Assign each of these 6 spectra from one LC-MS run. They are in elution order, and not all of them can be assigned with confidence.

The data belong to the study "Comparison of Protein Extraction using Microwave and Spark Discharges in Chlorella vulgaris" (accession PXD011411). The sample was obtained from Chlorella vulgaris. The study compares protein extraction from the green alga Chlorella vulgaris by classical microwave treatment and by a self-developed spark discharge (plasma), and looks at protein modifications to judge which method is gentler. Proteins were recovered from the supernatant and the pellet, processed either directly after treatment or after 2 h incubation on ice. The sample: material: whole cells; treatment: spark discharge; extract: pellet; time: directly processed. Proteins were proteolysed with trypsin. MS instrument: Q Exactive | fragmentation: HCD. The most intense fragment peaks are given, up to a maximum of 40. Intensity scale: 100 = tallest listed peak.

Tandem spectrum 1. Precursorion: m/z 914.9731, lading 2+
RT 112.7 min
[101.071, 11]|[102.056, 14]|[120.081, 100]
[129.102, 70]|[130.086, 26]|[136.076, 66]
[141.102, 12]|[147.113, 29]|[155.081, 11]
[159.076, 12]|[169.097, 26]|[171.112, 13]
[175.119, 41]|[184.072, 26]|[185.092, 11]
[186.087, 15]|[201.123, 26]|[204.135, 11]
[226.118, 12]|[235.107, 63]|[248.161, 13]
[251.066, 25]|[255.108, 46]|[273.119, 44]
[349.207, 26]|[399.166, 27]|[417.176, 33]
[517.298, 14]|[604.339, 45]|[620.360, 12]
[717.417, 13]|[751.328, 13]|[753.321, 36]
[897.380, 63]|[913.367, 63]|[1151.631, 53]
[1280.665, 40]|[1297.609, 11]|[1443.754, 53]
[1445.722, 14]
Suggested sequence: ANSLYEGTYLLGTSIAR
Confidence in the match: 99%
Modifications: none; Formula: C81H129N21O27; Backbone bonds with an ion: 8 of 16; Protein match: argininosuccinate synthase (D9Q98_007707, A0A9D4YTS3); Order not fixed by the main ion series: A1-N2, G7-L10, G12-A16
Annotation:
[101.071, 11] (none)|[102.056, 14] (imm. E)|[120.081, 100] (none)
[129.102, 70] (none)|[130.086, 26] (none)|[136.076, 66] (imm. Y)
[141.102, 12] (none)|[147.113, 29] (none)|[155.081, 11] (none)
[159.076, 12] (none)|[169.097, 26] (none)|[171.112, 13] (none)
[175.119, 41] (y1)|[184.072, 26] (none)|[185.092, 11] (none)
[186.087, 15] (b2)|[201.123, 26] (none)|[204.135, 11] (none)
[226.118, 12] (none)|[235.107, 63] (none)|[248.161, 13] (none)
[251.066, 25] (none)|[255.108, 46] (b3-H2O)|[273.119, 44] (b3)
[349.207, 26] (none)|[399.166, 27] (none)|[417.176, 33] (none)
[517.298, 14] (none)|[604.339, 45] (y6)|[620.360, 12] (none)
[717.417, 13] (y7)|[751.328, 13] (none)|[753.321, 36] (none)
[897.380, 63] (none)|[913.367, 63] (none)|[1151.631, 53] (y11)
[1280.665, 40] (y12)|[1297.609, 11] (none)|[1443.754, 53] (y13)
[1445.722, 14] (none)

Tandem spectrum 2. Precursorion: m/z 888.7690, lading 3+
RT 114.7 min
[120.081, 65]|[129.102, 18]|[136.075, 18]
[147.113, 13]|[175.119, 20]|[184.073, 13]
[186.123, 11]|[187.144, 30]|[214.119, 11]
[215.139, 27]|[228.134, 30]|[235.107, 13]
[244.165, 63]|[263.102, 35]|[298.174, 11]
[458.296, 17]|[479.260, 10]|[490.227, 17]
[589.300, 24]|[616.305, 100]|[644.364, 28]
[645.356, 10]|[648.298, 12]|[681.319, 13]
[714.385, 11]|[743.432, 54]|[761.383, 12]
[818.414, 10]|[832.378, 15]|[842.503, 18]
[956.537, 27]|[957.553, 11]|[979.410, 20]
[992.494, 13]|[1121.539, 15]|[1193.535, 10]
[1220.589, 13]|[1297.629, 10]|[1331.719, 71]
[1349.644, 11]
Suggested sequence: AEGYQVILLNSNPATIM[Oxidation]TDPGTADR isolated at M+1
Confidence in the match: 65%
Competing matches: AEGYQVILLN[Deamidated]SNPATIM[Oxidation]TDPGTADR, 15%; AEGYQVILLNSN[Deamidated]PATIM[Oxidation]TDPGTADR, 10%
Deamidation and a 13C precursor both add about 1 Da.
Protein match: Carbamoyl phosphate synthase arginine-specific large chain, chloroplastic (D9Q98_008071, A0A9D4YTS2)
Annotation for the leading candidate:
[120.081, 65] (none)|[129.102, 18] (none)|[136.075, 18] (imm. Y)
[147.113, 13] (none)|[175.119, 20] (y1)|[184.073, 13] (none)
[186.123, 11] (none)|[187.144, 30] (none)|[214.119, 11] (none)
[215.139, 27] (none)|[228.134, 30] (none)|[235.107, 13] (none)
[244.165, 63] (none)|[263.102, 35] (none)|[298.174, 11] (none)
[458.296, 17] (none)|[479.260, 10] (none)|[490.227, 17] (none)
[589.300, 24] (none)|[616.305, 100] (y6)|[644.364, 28] (none)
[645.356, 10] (none)|[648.298, 12] (b6)|[681.319, 13] (y13²⁺)
[714.385, 11] (none)|[743.432, 54] (none)|[761.383, 12] (b7)
[818.414, 10] (none)|[832.378, 15] (y8)|[842.503, 18] (none)
[956.537, 27] (none)|[957.553, 11] (none)|[979.410, 20] (y9)
[992.494, 13] (none)|[1121.539, 15] (none)|[1193.535, 10] (y11)
[1220.589, 13] (none)|[1297.629, 10] (y13-CH4SO)|[1331.719, 71] (none)
[1349.644, 11] (none)

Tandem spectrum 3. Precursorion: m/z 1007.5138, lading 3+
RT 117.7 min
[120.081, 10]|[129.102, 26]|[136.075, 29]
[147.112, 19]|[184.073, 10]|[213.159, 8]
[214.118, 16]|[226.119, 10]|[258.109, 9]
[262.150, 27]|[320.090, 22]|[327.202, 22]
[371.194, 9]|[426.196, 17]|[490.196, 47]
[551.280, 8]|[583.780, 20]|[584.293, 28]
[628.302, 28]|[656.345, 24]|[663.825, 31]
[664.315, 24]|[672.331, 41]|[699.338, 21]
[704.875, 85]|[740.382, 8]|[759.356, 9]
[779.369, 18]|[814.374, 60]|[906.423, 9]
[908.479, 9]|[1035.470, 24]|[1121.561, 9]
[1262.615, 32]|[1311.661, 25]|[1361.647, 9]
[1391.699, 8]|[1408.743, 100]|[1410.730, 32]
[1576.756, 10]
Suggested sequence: M[Oxidation]GDVAPAGVPTTAAAAAAAPPQEVNNILDAAK isolated at M+2
Confidence in the match: 60%
Annotation:
[120.081, 10] (none)|[129.102, 26] (y1-H2O)|[136.075, 29] (none)
[147.112, 19] (y1)|[184.073, 10] (none)|[213.159, 8] (none)
[214.118, 16] (internal-AAA)|[226.119, 10] (internal-PAG)|[258.109, 9] (internal-DAA)
[262.150, 27] (none)|[320.090, 22] (b3)|[327.202, 22] (none)
[371.194, 9] (internal-PTTA)|[426.196, 17] (b5-CH4SO)|[490.196, 47] (b5)
[551.280, 8] (internal-PPQEV)|[583.780, 20] (none)|[584.293, 28] (none)
[628.302, 28] (none)|[656.345, 24] (y12²⁺)|[663.825, 31] (none)
[664.315, 24] (none)|[672.331, 41] (none)|[699.338, 21] (none)
[704.875, 85] (y13²⁺)|[740.382, 8] (none)|[759.356, 9] (none)
[779.369, 18] (none)|[814.374, 60] (b9)|[906.423, 9] (none)
[908.479, 9] (none)|[1035.470, 24] (none)|[1121.561, 9] (none)
[1262.615, 32] (none)|[1311.661, 25] (none)|[1361.647, 9] (none)
[1391.699, 8] (y13-NH3)|[1408.743, 100] (y13)|[1410.730, 32] (none)
[1576.756, 10] (none)

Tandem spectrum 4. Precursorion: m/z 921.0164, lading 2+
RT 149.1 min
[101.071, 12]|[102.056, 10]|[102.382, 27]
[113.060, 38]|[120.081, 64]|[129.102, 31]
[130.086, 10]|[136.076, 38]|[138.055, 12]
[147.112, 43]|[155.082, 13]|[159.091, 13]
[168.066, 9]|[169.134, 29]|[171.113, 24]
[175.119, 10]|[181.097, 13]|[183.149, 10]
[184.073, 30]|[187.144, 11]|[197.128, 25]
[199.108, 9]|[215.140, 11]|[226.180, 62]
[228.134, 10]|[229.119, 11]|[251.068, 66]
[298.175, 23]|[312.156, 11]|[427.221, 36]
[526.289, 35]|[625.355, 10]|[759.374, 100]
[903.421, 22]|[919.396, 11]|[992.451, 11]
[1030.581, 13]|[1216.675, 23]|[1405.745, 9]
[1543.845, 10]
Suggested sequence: VPTLDVSVVDLTLNLDK
Confidence in the match: 90%
Modifications: none; Formula: C82H141N19O28; Backbone bonds with an ion: 6 of 16; Protein match: Glyceraldehyde-3-phosphate dehydrogenase (D9Q98_008926, A0A9D4YTN3); Order not fixed by the main ion series: V1-P2, L4-D5, S7-V8, V9-D16
Annotation:
[101.071, 12] (none)|[102.056, 10] (none)|[102.382, 27] (none)
[113.060, 38] (none)|[120.081, 64] (none)|[129.102, 31] (y1-H2O)
[130.086, 10] (y1-NH3)|[136.076, 38] (none)|[138.055, 12] (none)
[147.112, 43] (y1)|[155.082, 13] (none)|[159.091, 13] (none)
[168.066, 9] (none)|[169.134, 29] (a2)|[171.113, 24] (none)
[175.119, 10] (none)|[181.097, 13] (none)|[183.149, 10] (none)
[184.073, 30] (none)|[187.144, 11] (none)|[197.128, 25] (b2)
[199.108, 9] (none)|[215.140, 11] (none)|[226.180, 62] (none)
[228.134, 10] (none)|[229.119, 11] (none)|[251.068, 66] (none)
[298.175, 23] (b3)|[312.156, 11] (none)|[427.221, 36] (internal-PTLD)
[526.289, 35] (b5)|[625.355, 10] (b6)|[759.374, 100] (none)
[903.421, 22] (none)|[919.396, 11] (none)|[992.451, 11] (none)
[1030.581, 13] (y9)|[1216.675, 23] (y11)|[1405.745, 9] (none)
[1543.845, 10] (y14)

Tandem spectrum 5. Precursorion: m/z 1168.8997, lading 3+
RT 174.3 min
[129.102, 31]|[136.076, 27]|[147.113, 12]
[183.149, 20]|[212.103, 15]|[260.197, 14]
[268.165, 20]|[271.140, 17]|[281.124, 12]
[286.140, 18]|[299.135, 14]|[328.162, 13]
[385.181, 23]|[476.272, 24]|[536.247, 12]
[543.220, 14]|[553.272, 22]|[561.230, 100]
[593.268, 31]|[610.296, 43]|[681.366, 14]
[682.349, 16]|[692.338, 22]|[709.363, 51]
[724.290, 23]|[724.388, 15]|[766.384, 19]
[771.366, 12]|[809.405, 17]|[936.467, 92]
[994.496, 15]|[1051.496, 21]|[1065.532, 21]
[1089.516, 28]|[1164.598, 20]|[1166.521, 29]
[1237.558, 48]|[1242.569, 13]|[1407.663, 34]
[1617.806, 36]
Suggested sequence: [Carbamidomethyl]-VNGGPAGVGLDAVYPGGSFDPLGLADDPDTFSELK
Confidence in the match: 75%
Annotation:
[129.102, 31] (a1)|[136.076, 27] (imm. Y)|[147.113, 12] (y1)
[183.149, 20] (none)|[212.103, 15] (internal-GGP)|[260.197, 14] (y2)
[268.165, 20] (internal-PLG)|[271.140, 17] (b2)|[281.124, 12] (none)
[286.140, 18] (internal-GLD)|[299.135, 14] (internal-PGGS)|[328.162, 13] (b3)
[385.181, 23] (b4)|[476.272, 24] (y4)|[536.247, 12] (b6-NH3)
[543.220, 14] (none)|[553.272, 22] (b6)|[561.230, 100] (internal-PGGSFD)
[593.268, 31] (b7-NH3)|[610.296, 43] (b7)|[681.366, 14] (a8)
[682.349, 16] (none)|[692.338, 22] (b8-NH3)|[709.363, 51] (b8)
[724.290, 23] (none)|[724.388, 15] (y6)|[766.384, 19] (b9)
[771.366, 12] (none)|[809.405, 17] (y15²⁺)|[936.467, 92] (y8)
[994.496, 15] (b11)|[1051.496, 21] (y9)|[1065.532, 21] (b12)
[1089.516, 28] (y21²⁺)|[1164.598, 20] (b13)|[1166.521, 29] (y10)
[1237.558, 48] (y11)|[1242.569, 13] (none)|[1407.663, 34] (y13)
[1617.806, 36] (y15)

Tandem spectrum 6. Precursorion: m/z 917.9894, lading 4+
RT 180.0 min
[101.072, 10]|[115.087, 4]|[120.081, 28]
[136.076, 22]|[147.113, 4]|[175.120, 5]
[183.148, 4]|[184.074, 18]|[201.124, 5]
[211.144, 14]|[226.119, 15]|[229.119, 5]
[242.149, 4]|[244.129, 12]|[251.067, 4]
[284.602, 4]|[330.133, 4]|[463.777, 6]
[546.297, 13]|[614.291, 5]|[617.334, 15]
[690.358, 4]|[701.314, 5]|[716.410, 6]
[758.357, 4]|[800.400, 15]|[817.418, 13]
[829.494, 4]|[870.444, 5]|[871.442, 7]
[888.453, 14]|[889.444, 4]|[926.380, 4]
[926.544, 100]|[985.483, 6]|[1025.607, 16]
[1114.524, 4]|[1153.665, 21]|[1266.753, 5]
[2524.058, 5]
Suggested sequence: FTNQGGIVAPQTSVEDLDELSSLLQVPLVAGTVNR isolated at M+1
Confidence in the match: 90%
Modifications: none; Formula: C160H263N43O55; Backbone bonds with an ion: 11 of 34; Protein match: Eukaryotic translation initiation factor 6 (EIF6, A0A9D4TXX7); Order not fixed by the main ion series: F1-V8, P10-L23, G31-N34
Annotation:
[101.072, 10] (imm. Q)|[115.087, 4] (none)|[120.081, 28] (imm. F)
[136.076, 22] (none)|[147.113, 4] (none)|[175.120, 5] (y1)
[183.148, 4] (internal-PL-CO)|[184.074, 18] (none)|[201.124, 5] (internal-LS)
[211.144, 14] (internal-PL)|[226.119, 15] (internal-PQ)|[229.119, 5] (internal-VE)
[242.149, 4] (internal-LQ)|[244.129, 12] (none)|[251.067, 4] (none)
[284.602, 4] (none)|[330.133, 4] (none)|[463.777, 6] (y9²⁺)
[546.297, 13] (y5)|[614.291, 5] (none)|[617.334, 15] (y6)
[690.358, 4] (none)|[701.314, 5] (b7-NH3)|[716.410, 6] (y7)
[758.357, 4] (none)|[800.400, 15] (b8-NH3)|[817.418, 13] (b8)
[829.494, 4] (y8)|[870.444, 5] (b9-H2O)|[871.442, 7] (b9-NH3)
[888.453, 14] (b9)|[889.444, 4] (none)|[926.380, 4] (none)
[926.544, 100] (y9)|[985.483, 6] (none)|[1025.607, 16] (y10)
[1114.524, 4] (none)|[1153.665, 21] (y11)|[1266.753, 5] (y12)
[2524.058, 5] (none)